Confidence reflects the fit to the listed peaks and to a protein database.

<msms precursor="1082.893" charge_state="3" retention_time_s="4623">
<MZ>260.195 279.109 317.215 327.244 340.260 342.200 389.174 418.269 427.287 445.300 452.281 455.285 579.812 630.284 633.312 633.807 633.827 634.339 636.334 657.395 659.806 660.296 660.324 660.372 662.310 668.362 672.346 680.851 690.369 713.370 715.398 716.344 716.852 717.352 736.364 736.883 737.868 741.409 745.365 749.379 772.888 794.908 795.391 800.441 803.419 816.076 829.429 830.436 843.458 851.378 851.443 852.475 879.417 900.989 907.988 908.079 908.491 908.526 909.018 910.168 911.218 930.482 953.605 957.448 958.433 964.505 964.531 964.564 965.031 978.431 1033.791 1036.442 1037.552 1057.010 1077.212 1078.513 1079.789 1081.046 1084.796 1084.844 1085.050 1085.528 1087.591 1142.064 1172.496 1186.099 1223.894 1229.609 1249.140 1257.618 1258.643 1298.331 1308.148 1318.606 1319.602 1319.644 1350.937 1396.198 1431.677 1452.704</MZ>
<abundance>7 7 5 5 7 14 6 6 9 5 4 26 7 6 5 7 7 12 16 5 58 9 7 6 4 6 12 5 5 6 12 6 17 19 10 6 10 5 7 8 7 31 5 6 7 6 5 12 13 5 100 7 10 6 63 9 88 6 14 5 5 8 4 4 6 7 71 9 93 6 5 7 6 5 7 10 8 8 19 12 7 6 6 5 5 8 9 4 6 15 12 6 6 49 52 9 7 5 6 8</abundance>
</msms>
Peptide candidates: {"VLELPYQGEELSMVILLPDDIEDESTGLK with an M+1 precursor": "90%"}
Elemental formula: C144H233N31O51S
Share of listed intensity explained: 27%
Bond coverage: 13 of 28
Precursor neutral mass: 3245.657 Da (M+1 peak)
Matched peaks: 260.20 = y_2; 317.22 = y_3; 342.20 = b_3; 418.27 = y_4; 427.29 = a_4; 455.29 = b_4; 634.34 = y_6; 659.81 = y_12++; 715.40 = b_6; 716.34 = y_13++; 716.85 = y_13++ M+1; 717.35 = y_13++ M+2; 749.38 = y_7; 772.89 = y_14++; 829.43 = y_15++; 843.46 = b_7; 1257.62 = y_23-NH3++; 1318.61 = y_12; 1319.60 = y_12 M+1; 1396.20 = y_25++; 1431.68 = y_13; 1452.70 = y_26++

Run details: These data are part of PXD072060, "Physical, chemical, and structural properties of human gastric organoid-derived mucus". Organisms in this study: Homo sapiens and Sus scrofa domesticus. Digestion was done with trypsin. MS instrument: Bruker Daltonics timsTOF series.